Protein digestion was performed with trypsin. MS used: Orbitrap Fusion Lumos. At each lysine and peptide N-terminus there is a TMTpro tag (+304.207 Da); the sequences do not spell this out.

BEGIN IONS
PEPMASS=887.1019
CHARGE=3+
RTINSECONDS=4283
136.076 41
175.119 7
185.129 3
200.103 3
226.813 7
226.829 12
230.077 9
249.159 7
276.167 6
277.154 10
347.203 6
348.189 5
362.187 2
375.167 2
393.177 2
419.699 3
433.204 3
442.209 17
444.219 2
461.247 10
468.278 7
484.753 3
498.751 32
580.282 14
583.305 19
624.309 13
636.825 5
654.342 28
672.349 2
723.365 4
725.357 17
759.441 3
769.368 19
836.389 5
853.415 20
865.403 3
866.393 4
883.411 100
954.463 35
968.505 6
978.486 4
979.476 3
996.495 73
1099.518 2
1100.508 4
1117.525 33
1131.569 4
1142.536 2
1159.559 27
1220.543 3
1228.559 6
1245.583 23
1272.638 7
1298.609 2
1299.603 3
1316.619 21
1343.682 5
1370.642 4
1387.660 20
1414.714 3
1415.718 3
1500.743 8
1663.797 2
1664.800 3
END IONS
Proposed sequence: YDAN(+0.98)NIYLAAQYTQTYNATR (fairly confident, 95%)
Mods: deamidation on N4 | Monoisotopic mass: 2658.2887 Da | Intensity explained: 85% | Cleavages seen: 19 of 19 | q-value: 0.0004 | Observed mass: 2658.284 Da
Fragment annotation: 136.076 = imm Y; 175.119 = y1; 185.129 = internal LA; 200.103 = internal AQ; 230.077 = internal N(+0.98)N; 249.159 = internal IY-CO; 276.167 = y2; 277.154 = internal IY; 347.203 = y3; 348.189 = internal YLA; 375.167 = internal QYT-H2O; 393.177 = internal QYT; 444.219 = y4-NH3; 461.247 = y4; 468.278 = b1; 583.305 = b2; 624.309 = y5; 654.342 = b3; 725.357 = y6; 769.368 = b4; 836.389 = y7-NH3; 853.415 = y7; 865.403 = b5-H2O; 883.411 = b5; 954.463 = y8; 968.505 = a6; 978.486 = b6-H2O; 979.476 = b6-NH3; 996.495 = b6; 1099.518 = y9-H2O; 1100.508 = y9-NH3; 1117.525 = y9; 1131.569 = a7; 1142.536 = b7-NH3; 1159.559 = b7; 1228.559 = y10-NH3; 1245.583 = y10; 1272.638 = b8; 1298.609 = y11-H2O; 1299.603 = y11-NH3; 1316.619 = y11; 1343.682 = b9; 1370.642 = y12-NH3; 1387.660 = y12; 1414.714 = b10; 1415.718 = b10 13C; 1500.743 = y13; 1663.797 = y14; 1664.800 = y14 13C